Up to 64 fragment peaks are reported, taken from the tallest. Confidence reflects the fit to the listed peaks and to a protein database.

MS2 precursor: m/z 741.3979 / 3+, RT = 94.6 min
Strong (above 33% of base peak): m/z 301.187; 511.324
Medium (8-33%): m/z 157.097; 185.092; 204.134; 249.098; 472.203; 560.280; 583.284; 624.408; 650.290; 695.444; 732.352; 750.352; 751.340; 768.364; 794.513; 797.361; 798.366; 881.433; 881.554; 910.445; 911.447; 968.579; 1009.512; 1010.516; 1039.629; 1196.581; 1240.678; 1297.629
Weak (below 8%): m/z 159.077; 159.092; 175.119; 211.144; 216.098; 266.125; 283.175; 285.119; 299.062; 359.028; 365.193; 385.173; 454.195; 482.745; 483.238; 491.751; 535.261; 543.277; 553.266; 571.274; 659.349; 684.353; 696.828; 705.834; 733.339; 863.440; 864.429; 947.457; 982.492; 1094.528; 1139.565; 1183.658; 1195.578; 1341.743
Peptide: QHVSTSQLTGGSASSVALPLPGK
Estimated confidence: almost certain, 99%
Formula: C95H160N28O33 | Theoretical neutral mass: 2221.1703 Da | Precursor error: +0.7 ppm | Matched intensity: 56% | Order not fixed by the main ion series: Q1-H2, S4-T5, S6-Q7, G11-A13, P19-L20, G22-K23
Marked peaks: [(204.134, "y2"), (301.187, "y3"), (511.324, "y5"), (624.408, "y6"), (695.444, "y7"), (794.513, "y8"), (881.554, "y9"), (968.579, "y10"), (1183.658, "y13"), (1240.678, "y14"), (1341.743, "y15"), (266.125, "b2"), (365.193, "b3"), (553.266, "b5"), (768.364, "b7"), (982.492, "b9"), (491.751, "b9^2"), (283.175, "y3-18"), (249.098, "b2-17"), (535.261, "b5-18"), (750.352, "b7-18"), (751.340, "b7-17"), (863.440, "b8-18"), (864.429, "b8-17"), (482.745, "b9-18^2"), (483.238, "b9-17^2"), (583.284, "b12-18^2"), (705.834, "b15-18^2"), (159.077, "internal-TG"), (211.144, "internal-LP"), (216.098, "internal-SQ")]
Another precursor seems to contribute: SPTGEVIFGGETMR, 2+, precursor 740.86. Ions: y1 175.119, b2 185.092, b5 472.203, b6 571.274, y6 650.290, b7 684.353, y7 797.361, y8 910.445, y9 1009.512, y11 1195.578

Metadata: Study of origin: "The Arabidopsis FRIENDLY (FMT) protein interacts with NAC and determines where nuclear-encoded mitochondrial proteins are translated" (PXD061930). Source species: Arabidopsis thaliana. Recorded for this sample: material: seedlings; time: 8 days growth, 6 h biotin labelling; medium: liquid medium; extract: streptavidin-purified biotinylated proteins, on-bead trypsin digest. Protease: trypsin. MS/MS acquired on Q Exactive Plus.